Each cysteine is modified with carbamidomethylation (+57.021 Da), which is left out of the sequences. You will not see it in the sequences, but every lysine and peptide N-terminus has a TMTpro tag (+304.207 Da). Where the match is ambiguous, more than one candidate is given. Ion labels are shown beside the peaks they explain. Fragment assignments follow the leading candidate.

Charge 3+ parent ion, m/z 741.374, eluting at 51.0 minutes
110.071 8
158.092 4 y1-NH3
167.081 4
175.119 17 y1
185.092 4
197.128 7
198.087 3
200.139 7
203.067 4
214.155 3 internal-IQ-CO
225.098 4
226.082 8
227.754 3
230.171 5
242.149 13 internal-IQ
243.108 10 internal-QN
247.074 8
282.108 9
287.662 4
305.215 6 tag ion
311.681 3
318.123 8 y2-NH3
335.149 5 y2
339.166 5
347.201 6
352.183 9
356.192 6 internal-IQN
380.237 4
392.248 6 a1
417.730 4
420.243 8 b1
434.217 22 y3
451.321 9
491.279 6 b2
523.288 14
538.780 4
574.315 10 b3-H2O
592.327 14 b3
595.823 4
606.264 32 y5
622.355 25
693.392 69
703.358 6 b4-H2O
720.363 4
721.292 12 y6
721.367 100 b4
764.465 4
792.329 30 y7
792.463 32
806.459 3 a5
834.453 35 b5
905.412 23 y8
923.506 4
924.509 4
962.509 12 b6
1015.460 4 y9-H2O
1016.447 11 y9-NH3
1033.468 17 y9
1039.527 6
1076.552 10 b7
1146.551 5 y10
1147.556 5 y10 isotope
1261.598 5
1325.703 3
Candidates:
  DATEIQNIQIADGDVCR, probability 99%
Modifications: only the fixed ones
Molecular formula: C85[13C]7H153N25[15N]2O34S
Theoretical neutral mass: 2221.0970 Da
Backbone bonds with an ion: 15 of 16
Protein match: Vacuolar protein sorting-associated protein 26C (VPS26C, O14972)
Location: 228-244
Organism: Homo sapiens
Measured neutral mass: 2221.100 Da
Order not fixed by the main ion series: G13-D14

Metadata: Sample: Homo sapiens. Recorded for this sample: material: cells. Protein cleavage by trypsin. The technique used to fragment the peptides was HCD.